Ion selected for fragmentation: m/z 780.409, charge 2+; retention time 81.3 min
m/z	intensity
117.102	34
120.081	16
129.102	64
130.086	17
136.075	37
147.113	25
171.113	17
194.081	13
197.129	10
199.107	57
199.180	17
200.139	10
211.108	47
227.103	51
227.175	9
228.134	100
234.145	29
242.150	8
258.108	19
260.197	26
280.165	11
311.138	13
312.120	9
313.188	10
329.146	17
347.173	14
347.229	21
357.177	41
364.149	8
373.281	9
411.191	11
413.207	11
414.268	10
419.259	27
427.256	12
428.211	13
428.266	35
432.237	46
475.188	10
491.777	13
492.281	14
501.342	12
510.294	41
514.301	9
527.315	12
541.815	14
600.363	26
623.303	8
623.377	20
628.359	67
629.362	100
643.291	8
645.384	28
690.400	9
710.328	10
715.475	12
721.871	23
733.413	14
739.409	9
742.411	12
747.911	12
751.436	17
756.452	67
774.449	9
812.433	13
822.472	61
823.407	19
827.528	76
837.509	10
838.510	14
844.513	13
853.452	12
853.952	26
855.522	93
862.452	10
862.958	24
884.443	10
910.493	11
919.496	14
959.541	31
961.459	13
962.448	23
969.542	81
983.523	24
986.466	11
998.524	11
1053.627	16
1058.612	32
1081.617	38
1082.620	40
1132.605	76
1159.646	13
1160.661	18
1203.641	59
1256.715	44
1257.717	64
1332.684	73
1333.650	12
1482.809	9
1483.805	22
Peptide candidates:
- VQEAYFAQLYLSK | 0.99
Elemental formula: C74H110N16O21
Monoisotopic mass: 1558.8031 Da
From protein: Bifunctional nuclease 1 (KIW84_050521, A0A9D5ACI1)
Position in protein: 196-208
Precursor neutral mass: 1558.803 Da
Assigned peaks: [(120.081, "F immonium"), (129.102, "y1-H2O"), (130.086, "y1-NH3"), (136.075, "Y immonium"), (147.113, "y1"), (200.139, "a2"), (211.108, "b2-NH3"), (228.134, "b2"), (234.145, "y2"), (311.138, "int(QEA-H2O)"), (313.188, "int(AQL)"), (329.146, "int(QEA)"), (347.173, "int(FAQ)"), (347.229, "y3"), (357.177, "b3"), (364.149, "int(EAY)"), (411.191, "b4-NH3"), (428.211, "b4"), (492.281, "y4-H2O"), (510.294, "y4"), (623.377, "y5"), (721.871, "y12-H2O^2"), (751.436, "y6"), (822.472, "y7"), (969.542, "y8"), (1132.605, "y9"), (1203.641, "y10"), (1332.684, "y11")]
Further peaks fit a co-eluting peptide: RFQPVKVPEPTVDETIQILK [z=3] - y2 260.197, y3 373.281, b3 432.237, y4 501.342, b5 628.359, y6 715.475, b6 756.452, y7 844.513, b7 855.522, y8 959.541, y9 1058.612, b9 1081.617, y11 1256.715, y13 1482.809

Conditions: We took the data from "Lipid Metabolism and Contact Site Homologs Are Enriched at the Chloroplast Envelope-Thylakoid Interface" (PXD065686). Material from Lathyrus oleraceus was analysed. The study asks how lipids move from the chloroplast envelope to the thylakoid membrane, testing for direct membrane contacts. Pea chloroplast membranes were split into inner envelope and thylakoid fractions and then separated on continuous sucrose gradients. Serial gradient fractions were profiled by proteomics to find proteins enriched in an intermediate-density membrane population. The sample was digested using trypsin. Instrument for these spectra: Orbitrap Eclipse.